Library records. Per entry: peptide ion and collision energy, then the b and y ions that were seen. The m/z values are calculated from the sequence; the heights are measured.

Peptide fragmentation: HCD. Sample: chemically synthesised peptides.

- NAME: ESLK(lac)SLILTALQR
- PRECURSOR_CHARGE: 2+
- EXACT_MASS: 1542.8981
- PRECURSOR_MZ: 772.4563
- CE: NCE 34
#1 175.119:0.25 = y1
#2 217.082:0.08 = b2
#3 303.178:0.07 = y2
#4 330.166:0.07 = b3
#5 416.262:0.06 = y3
#6 487.299:0.11 = y4
#7 529.311:0.20 = b9 2+
#8 530.282:0.04 = b4
#9 588.346:0.27 = y5
#10 701.430:0.57 = y6
#11 730.398:0.05 = b6
#12 814.515:0.52 = y7
#13 927.599:0.34 = y8
#14 1014.631:1.00 = y9
#15 1214.747:0.28 = y10
//

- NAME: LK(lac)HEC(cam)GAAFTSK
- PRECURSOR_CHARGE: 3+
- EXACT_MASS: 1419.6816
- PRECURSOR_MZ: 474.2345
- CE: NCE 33
#1 147.113:0.63 = y1
#2 226.137:0.10 = b3 2+
#3 234.145:1.00 = y2
#4 241.634:0.04 = y4 2+
#5 290.658:0.11 = b4 2+
#6 314.207:0.12 = b2
#7 335.193:0.97 = y3
#8 399.184:0.10 = b6 2+
#9 451.266:0.65 = b3
#10 482.261:0.72 = y4
#11 553.298:0.81 = y5
#12 580.309:0.24 = b4
#13 624.335:0.30 = y6
#14 681.357:0.57 = y7
#15 797.361:0.08 = b6
//

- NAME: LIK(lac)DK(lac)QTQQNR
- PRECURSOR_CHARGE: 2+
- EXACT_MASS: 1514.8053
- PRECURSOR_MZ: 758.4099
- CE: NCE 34
#1 175.119:1.00 = y1
#2 227.175:0.09 = b2
#3 289.162:0.12 = y2
#4 417.220:0.12 = y3
#5 486.274:0.10 = b7 2+
#6 545.268:0.19 = y8 2+
#7 545.279:0.19 = y4
#8 645.326:0.13 = y9 2+
#9 646.327:0.30 = y5
#10 774.385:0.28 = y6
#11 974.501:0.33 = y7
#12 1089.528:0.83 = y8
#13 1289.644:0.65 = y9
//

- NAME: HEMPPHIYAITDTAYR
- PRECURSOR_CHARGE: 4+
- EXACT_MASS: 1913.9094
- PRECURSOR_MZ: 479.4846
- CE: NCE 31
#1 169.595:0.01 = y2 2+
#2 175.119:0.44 = y1
#3 248.105:0.06 = b4 2+
#4 255.637:0.07 = y4 2+
#5 267.109:0.11 = b2
#6 296.631:0.02 = b5 2+
#7 313.151:0.03 = y5 2+
#8 338.182:0.35 = y2
#9 363.674:0.01 = y6 2+
#10 365.160:1.00 = b6 2+
#11 397.199:0.02 = b10 3+
#12 398.149:0.08 = b3
#13 409.219:0.35 = y3
#14 421.703:0.50 = b7 2+
#15 430.882:0.05 = b11 3+
#16 441.895:0.03 = y11 3+
#17 495.202:0.03 = b4
#18 503.234:0.66 = b8 2+
#19 510.267:0.34 = y4
#20 538.753:0.94 = b9 2+
#21 592.255:0.11 = b5
#22 593.809:0.04 = y10 2+
#23 595.295:0.16 = b10 2+
#24 625.294:0.30 = y5
#25 703.332:0.05 = b12 2+
#26 726.342:0.14 = y6
#27 729.314:0.12 = b6
#28 839.426:0.01 = y7
#29 842.398:0.02 = b7
#30 1005.461:0.01 = b8
#31 1076.498:0.01 = b9
//

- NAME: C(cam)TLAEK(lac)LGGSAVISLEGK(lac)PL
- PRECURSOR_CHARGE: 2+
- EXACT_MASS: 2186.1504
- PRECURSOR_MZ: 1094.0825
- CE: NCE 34
#1 229.155:1.00 = y2
#2 429.271:0.03 = y3
#3 486.292:0.01 = y4
#4 615.335:0.01 = y5
#5 728.419:0.01 = y6
#6 815.451:0.01 = y7
#7 945.471:0.06 = b8
#8 1002.492:0.02 = b9
//

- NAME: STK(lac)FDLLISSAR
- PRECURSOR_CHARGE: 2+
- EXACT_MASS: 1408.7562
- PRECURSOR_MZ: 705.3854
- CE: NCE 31
#1 175.119:1.00 = y1
#2 189.087:0.05 = b2
#3 246.156:0.02 = y2
#4 333.188:0.08 = y3
#5 389.203:0.05 = b3
#6 420.220:0.08 = y4
#7 533.304:0.05 = y5
#8 536.271:0.04 = b4
#9 646.388:0.09 = y6
#10 759.472:0.06 = y7
#11 874.499:0.15 = y8
#12 1021.568:0.08 = y9
//

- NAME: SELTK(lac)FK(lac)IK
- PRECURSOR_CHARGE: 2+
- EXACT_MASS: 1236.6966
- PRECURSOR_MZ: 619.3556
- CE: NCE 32
#1 147.113:0.30 = y1
#2 217.082:1.00 = b2
#3 260.197:0.18 = y2
#4 330.166:0.16 = b3
#5 404.252:0.05 = y5 2+
#6 431.214:0.07 = b4
#7 454.776:0.08 = y6 2+
#8 460.313:0.19 = y3
#9 511.318:0.07 = y7 2+
#10 546.303:0.02 = b8 2+
#11 607.381:0.45 = y4
#12 631.330:0.05 = b5
#13 778.398:0.02 = b6
#14 807.497:0.38 = y5
#15 908.545:0.62 = y6
#16 1021.629:0.37 = y7
#17 1091.598:0.01 = b8
//

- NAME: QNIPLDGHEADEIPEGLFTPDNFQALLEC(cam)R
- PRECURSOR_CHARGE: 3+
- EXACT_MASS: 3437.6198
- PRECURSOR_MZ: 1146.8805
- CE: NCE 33
#1 175.119:0.11 = y1
#2 243.109:0.24 = b2
#3 335.150:0.21 = y2
#4 356.193:0.17 = b3
#5 464.192:0.13 = y3
#6 577.276:0.19 = y4
#7 681.827:0.12 = y11 2+
#8 690.360:0.13 = y5
#9 761.397:0.18 = y6
#10 858.397:0.07 = b16 2+
#11 889.456:0.16 = y7
#12 1003.986:0.06 = y17 2+
#13 1004.480:0.06 = b9
#14 1036.524:0.09 = y8
#15 1150.567:0.19 = y9
#16 1182.562:0.04 = y20 2+
#17 1265.594:0.07 = y10
#18 1319.586:0.07 = b12
#19 1362.647:1.00 = y11
#20 1432.670:0.18 = b13
#21 1463.695:0.26 = y12
#22 1610.763:0.21 = y13
#23 1780.869:0.06 = y15
//

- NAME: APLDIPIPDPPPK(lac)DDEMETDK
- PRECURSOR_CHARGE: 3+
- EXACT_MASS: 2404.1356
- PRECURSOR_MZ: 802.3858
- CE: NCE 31
#1 147.113:0.08 = y1
#2 169.097:0.07 = b2
#3 262.140:0.07 = y2
#4 282.181:0.05 = b3
#5 363.187:0.08 = y3
#6 397.208:0.26 = b4
#7 492.230:0.04 = y4
#8 510.292:0.34 = b5
#9 591.745:0.01 = y9 2+
#10 607.345:0.13 = b6
#11 623.271:0.05 = y5
#12 640.272:0.19 = y10 2+
#13 688.798:0.73 = y11 2+
#14 720.429:0.35 = b7
#15 737.324:1.00 = y12 2+
#16 752.313:0.06 = y6
#17 794.838:0.01 = y13 2+
#18 817.482:0.02 = b8
#19 843.364:0.03 = y14 2+
#20 867.340:0.06 = y7
#21 932.509:0.45 = b9
#22 948.433:0.01 = y16 2+
#23 982.367:0.11 = y8
#24 1004.975:0.01 = y17 2+
#25 1029.562:0.05 = b10
#26 1182.483:0.05 = y9
#27 1279.536:0.37 = y10
#28 1376.589:0.25 = y11
#29 1473.641:0.05 = y12
//

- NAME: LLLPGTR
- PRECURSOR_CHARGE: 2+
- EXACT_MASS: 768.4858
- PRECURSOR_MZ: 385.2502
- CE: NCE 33
#1 175.119:0.51 = y1
#2 215.624:0.23 = y4 2+
#3 227.175:0.51 = b2
#4 272.166:0.03 = y5 2+
#5 333.188:0.08 = y3
#6 340.259:0.23 = b3
#7 430.241:1.00 = y4
#8 543.325:0.36 = y5
#9 656.409:0.09 = y6
//